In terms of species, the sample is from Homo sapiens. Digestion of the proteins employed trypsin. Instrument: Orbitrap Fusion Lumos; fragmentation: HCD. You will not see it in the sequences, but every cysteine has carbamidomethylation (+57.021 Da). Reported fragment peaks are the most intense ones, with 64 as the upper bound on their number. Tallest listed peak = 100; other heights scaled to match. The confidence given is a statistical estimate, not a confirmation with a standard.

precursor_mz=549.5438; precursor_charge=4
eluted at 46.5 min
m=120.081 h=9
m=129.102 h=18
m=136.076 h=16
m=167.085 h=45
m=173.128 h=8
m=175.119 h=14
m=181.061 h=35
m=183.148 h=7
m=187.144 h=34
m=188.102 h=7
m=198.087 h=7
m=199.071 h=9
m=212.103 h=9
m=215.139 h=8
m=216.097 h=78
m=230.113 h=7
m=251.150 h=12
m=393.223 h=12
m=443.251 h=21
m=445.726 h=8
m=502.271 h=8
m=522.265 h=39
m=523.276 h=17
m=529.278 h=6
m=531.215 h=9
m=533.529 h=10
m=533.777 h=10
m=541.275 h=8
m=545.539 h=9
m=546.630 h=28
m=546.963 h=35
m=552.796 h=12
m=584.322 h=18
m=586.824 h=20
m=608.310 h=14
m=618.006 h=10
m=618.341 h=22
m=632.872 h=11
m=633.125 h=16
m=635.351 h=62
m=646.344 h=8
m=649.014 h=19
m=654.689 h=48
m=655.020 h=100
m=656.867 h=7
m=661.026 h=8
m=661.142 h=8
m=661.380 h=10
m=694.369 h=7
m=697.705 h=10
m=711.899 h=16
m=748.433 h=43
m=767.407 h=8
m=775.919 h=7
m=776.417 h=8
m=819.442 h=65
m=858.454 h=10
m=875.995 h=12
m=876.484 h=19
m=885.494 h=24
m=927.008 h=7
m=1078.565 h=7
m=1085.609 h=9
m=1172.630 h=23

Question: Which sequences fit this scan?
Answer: {"SQQTISQLHSTVHLIEFAR": 0.99}

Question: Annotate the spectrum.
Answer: 216.097 b2; 819.442 y14²⁺; 635.351 y5; 748.433 y6; 522.265 y4; 546.963 y14³⁺ M+1; 187.144 internal TI-CO; 546.630 y14³⁺; 885.494 y7; 1172.630 y10; 443.251 y7²⁺; 586.824 y10²⁺; 584.322 y15³⁺; 711.899 y12²⁺; 175.119 y1; 393.223 y3; 251.150 internal LH; 618.006 y16³⁺; 1085.609 y9; 212.103 internal QT-H2O; 199.071 b2-NH3; 120.081 immonium F; 646.344 y11-H2O²⁺; 215.139 internal TI; 776.417 y13²⁺ M+1; 767.407 y13-NH3²⁺; 230.113 internal QT; 775.919 y13²⁺; 188.102 a2; 198.087 b2-H2O

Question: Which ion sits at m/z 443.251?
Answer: m/z: 443.251 | Ion: y7²⁺ | Description: the last 7 residues (HLIEFAR), charge 2+

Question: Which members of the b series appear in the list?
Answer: b2.